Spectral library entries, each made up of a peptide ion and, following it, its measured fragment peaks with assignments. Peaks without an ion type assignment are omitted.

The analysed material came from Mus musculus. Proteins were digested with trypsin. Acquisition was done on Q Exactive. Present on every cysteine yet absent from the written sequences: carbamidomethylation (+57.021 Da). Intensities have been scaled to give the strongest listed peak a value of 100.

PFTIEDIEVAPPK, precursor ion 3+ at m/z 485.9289
102.055 19 imm. E
120.081 25 imm. F
129.102 11 y1-H2O
130.086 7 y1-NH3
141.102 8 AP-CO internal
147.113 13 y1
169.097 8 AP internal
171.113 5 y3++
187.144 10 TI-CO internal
195.113 4 PP internal
215.139 9 TI internal
217.133 14 a2
226.153 8 y2-H2O
243.134 4 IE internal
244.165 38 y2
245.128 16 b2
249.124 3 FT internal
323.208 5 y3-H2O
328.165 17 b3-H2O
341.218 100 y3
346.176 22 b3
358.159 4 IED internal
412.255 21 y4
431.263 4 a4
441.250 7 b4-H2O
459.207 5 TIED internal
459.261 5 b4
511.324 10 y5
588.301 5 b5
622.357 5 y6-H2O
640.367 14 y6
685.317 8 b6-H2O
703.329 26 b6
Reliability: confident